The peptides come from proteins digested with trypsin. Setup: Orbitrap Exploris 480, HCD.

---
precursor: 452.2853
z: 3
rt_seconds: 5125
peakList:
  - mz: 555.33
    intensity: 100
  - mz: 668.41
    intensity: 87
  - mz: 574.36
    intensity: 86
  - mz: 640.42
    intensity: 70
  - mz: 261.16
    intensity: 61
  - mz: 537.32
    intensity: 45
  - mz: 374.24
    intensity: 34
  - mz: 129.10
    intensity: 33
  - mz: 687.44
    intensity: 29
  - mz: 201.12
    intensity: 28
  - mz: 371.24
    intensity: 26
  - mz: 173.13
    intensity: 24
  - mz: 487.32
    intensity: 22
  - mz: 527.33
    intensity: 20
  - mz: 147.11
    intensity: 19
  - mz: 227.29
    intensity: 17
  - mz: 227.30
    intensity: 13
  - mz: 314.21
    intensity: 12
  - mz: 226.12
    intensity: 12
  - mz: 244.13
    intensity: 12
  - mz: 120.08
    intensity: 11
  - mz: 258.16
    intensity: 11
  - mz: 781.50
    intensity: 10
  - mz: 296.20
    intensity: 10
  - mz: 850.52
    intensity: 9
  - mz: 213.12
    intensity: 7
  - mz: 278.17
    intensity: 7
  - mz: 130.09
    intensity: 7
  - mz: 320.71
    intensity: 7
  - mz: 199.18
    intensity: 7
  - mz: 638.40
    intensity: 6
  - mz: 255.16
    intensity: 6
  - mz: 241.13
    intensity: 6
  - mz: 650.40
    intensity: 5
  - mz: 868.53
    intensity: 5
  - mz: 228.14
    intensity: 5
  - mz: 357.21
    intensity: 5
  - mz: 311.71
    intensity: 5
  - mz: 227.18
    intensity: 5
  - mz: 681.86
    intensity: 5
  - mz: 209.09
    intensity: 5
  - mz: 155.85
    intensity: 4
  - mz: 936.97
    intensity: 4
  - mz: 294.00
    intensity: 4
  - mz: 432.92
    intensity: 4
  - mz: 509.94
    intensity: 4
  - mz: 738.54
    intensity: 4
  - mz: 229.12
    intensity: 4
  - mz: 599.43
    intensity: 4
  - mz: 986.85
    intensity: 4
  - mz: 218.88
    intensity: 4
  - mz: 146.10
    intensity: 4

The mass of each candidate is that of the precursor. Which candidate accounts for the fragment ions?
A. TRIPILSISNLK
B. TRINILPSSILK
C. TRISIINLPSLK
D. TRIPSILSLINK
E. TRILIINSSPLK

D. The b and y ions that match come to 6 for A, 3 for B, 3 for C, 13 for D and 3 for E.

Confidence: high, 99%
Annotation: y1 at 147.11, y2 at 261.16, y3 at 374.24, y4 at 487.32, y5 at 574.36, y6 at 687.44, b2 at 258.16, b3 at 371.24, b5 at 555.33, b5++ at 278.17, b6 at 668.41, b7 at 781.50, b8 at 868.53, y1-H2O at 129.10, y1-NH3 at 130.09, y2-NH3 at 244.13, y3-NH3 at 357.21, b2-NH3 at 241.13, b5-H2O at 537.32, b6-H2O at 650.40, b8-H2O at 850.52, a5 at 527.33, a6 at 640.42, internal-SI-CO at 173.13, internal-IL-CO at 199.18, internal-SI at 201.12, internal-IL at 227.18, internal-IN at 228.14, internal-SIL-H2O at 296.20, internal-SIL at 314.21